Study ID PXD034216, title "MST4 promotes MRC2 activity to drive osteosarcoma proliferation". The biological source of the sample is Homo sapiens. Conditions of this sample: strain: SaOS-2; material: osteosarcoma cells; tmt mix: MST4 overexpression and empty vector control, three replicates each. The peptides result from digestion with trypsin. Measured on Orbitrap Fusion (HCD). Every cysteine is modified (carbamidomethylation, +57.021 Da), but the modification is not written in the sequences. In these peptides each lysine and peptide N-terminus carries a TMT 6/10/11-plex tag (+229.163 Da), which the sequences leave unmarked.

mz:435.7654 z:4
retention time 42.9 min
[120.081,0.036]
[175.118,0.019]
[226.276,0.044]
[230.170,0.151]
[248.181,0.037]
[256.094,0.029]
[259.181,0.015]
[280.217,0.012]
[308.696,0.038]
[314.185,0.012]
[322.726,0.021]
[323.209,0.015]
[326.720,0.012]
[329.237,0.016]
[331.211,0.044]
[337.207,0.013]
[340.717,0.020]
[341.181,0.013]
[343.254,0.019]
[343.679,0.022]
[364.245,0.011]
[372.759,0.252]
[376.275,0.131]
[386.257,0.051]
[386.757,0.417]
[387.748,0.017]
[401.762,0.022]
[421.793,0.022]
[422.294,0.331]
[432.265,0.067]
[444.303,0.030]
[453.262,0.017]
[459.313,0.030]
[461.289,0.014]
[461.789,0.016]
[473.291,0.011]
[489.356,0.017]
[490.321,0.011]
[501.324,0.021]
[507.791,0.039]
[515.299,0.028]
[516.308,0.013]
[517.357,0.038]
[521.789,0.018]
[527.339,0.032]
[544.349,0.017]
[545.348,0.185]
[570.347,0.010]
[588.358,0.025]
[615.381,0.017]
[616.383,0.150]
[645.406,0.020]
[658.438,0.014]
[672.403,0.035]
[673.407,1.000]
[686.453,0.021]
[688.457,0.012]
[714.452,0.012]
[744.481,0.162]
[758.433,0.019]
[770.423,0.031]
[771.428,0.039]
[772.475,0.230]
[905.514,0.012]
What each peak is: 376.275 (y1 +K); 489.356 (y2 +L); 343.254 (b1 +I); 340.717 (b4 2+ +LSH); 461.289 (b6 2+ +LQ); 673.407 (y4-H2O); 337.207 (y4-H2O 2+); 516.308 (b7-H2O 2+); 230.170 (intact tag)
Call: ILSHLQQDSLK
Est. probability: 95%
Competing matches: -
Modified residues: only the fixed ones
Chemical formula: C72[13C]8H136N18[15N]2O22
Calculated mass: 1739.0347 Da
Error: -1.3 ppm
Share of listed intensity explained: 32%
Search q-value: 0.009
Protein: Probable ATP-dependent RNA helicase DDX56 (DDX56, Q9NY93)
Protein positions: 145-155
Taxon: Homo sapiens
Residues the ladder does not order: L2-H4, L5-Q6, Q7-S9